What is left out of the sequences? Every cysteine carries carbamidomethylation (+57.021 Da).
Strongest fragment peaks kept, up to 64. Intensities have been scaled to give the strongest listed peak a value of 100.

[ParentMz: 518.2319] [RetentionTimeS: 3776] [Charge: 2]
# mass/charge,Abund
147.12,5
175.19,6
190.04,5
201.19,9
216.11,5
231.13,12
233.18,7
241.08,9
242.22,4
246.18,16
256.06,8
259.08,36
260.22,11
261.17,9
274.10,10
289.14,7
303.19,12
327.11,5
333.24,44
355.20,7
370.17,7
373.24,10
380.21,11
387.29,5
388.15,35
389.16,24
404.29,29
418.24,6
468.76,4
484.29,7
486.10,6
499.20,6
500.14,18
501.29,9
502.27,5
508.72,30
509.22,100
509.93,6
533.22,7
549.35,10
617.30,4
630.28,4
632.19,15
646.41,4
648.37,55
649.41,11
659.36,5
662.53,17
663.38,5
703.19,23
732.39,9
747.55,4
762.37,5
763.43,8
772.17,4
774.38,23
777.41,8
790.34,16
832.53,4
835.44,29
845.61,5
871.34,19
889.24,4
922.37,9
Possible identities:
1) (-17.03)-QFEEDASVK: 99%
Molecular formula: C45H66N10O18; Theoretical neutral mass: 1034.4557 Da; Precursor error: -6.2 ppm; Intensity explained: 58%; Species: Prymnesium parvum; Precursor neutral mass: 1034.449 Da; Residues whose order the peaks leave open: Q1-F2, E4-D5
Fragment matches:
509.22 precursor-H2O(2+)
648.37 y6
333.24 y3
259.08 b2
388.15 b3
404.29 y4
703.19 b6
871.34 b8-H2O
500.14 b4-NH3
246.18 y2
790.34 b7
632.19 b5
231.13 a2
380.21 y7-H2O(2+)
649.41 y6 13C
241.08 b2-H2O
777.41 y7
370.17 b3-H2O
499.20 b4-H2O
387.29 y4-NH3
147.12 y1
762.37 a7
630.28 y6-H2O
889.24 b8

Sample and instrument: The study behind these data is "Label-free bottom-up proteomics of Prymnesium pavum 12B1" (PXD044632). The sample was sourced from Prymnesium parvum. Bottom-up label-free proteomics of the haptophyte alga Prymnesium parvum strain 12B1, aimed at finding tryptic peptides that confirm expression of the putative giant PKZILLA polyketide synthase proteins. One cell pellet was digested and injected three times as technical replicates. Recorded for this sample: strain: 12B1; material: lyophilized cell pellet; extract: tryptic peptides (urea/SDS lysate). The protein sample was treated with trypsin for digestion. Spectra from Orbitrap Fusion, fragmentation method CID. Fragment m/z values are accurate only to about 0.5.